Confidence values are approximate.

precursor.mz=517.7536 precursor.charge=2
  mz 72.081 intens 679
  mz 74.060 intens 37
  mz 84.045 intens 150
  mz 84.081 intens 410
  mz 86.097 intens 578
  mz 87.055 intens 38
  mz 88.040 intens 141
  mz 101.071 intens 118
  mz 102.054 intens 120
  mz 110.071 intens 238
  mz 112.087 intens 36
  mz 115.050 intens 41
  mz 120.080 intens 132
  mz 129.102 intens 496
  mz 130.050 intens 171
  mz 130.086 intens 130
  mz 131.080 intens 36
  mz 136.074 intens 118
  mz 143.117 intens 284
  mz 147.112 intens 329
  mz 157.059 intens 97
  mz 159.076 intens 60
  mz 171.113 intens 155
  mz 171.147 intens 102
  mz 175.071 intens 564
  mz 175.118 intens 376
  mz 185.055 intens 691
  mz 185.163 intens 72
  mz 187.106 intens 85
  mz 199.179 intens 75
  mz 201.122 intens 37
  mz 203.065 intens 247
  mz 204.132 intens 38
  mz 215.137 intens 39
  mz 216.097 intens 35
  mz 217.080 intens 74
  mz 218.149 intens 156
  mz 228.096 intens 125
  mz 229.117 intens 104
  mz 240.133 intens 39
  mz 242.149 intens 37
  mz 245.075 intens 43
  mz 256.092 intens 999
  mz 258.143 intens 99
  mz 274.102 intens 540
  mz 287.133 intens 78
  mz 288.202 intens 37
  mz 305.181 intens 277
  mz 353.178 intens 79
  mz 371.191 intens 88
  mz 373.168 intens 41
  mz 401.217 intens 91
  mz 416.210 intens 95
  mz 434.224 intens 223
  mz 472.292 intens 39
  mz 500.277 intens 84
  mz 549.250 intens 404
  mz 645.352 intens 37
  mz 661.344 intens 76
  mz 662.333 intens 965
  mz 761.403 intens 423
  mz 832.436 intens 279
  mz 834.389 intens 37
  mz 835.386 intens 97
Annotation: 147.11: y1+; 218.15: y2+; 305.18: y3+; 434.22: y4+; 549.25: y5+; 662.33: y6+; 761.40: y7+; 832.44: y8+; 203.07: b2+; 274.10: b3+; 373.17: b4+; 129.10: y1-H2O+; 130.09: y1-NH3+; 201.12: y2-NH3+; 416.21: y4-H2O+; 185.06: b2-H2O+; 256.09: b3-H2O+; 88.04: a1+; 175.07: a2+; 131.08: internal-SA-CO; 143.12: internal-AV-CO; 159.08: internal-SA; 171.11: internal-AV; 217.08: internal-Q(+0.98)S; 229.12: internal-LD; 240.13: internal-SAV-H2O; 245.08: internal-DQ(+0.98); 258.14: internal-SAV; 72.08: V immonium; 84.08: K-NH3 immonium; 86.10: L/I immonium
Candidates, best first: {"DSAVLDQ(+0.98)SAK": 0.99}
PTMs: deamidation on Q7
Chemical formula: C42H71N11O19
Calculated mass: 1033.4928 Da
Mass error: -0.1 ppm
Matched intensity: 76%
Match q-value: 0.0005
From protein: Rab11 family-interacting protein 5 (Rab11fip5, Q8R361)
Residues: 579-588
Organism: Mus musculus
Order taken from the database: D1-S2

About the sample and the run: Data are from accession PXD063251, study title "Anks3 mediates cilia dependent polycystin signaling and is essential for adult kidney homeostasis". Source organism: Mus musculus. The study asks how Anks3 mediates cilia-dependent polycystin signaling in the kidney. Anks3 was immunoprecipitated from primary kidney cell cultures of an inducible Pkd1 conditional mouse line, with (Pkd1 knockout) or without (wild type) in vitro doxycycline induction, three mice each. The Anks3 interactors and phosphorylation changes were compared by label-free proteomics. Anti-Anks3 immunoprecipitation with Protein G magnetic beads; SDS-PAGE, 75 kDa band excised, in-gel reduction, alkylation and trypsin digestion; nanoACQUITY C18 nanoLC, Orbitrap HCD MS/MS, label-free quantitation, triplicate injections. The proteins were cleaved with trypsin. Instrument of acquisition: Q Exactive Plus.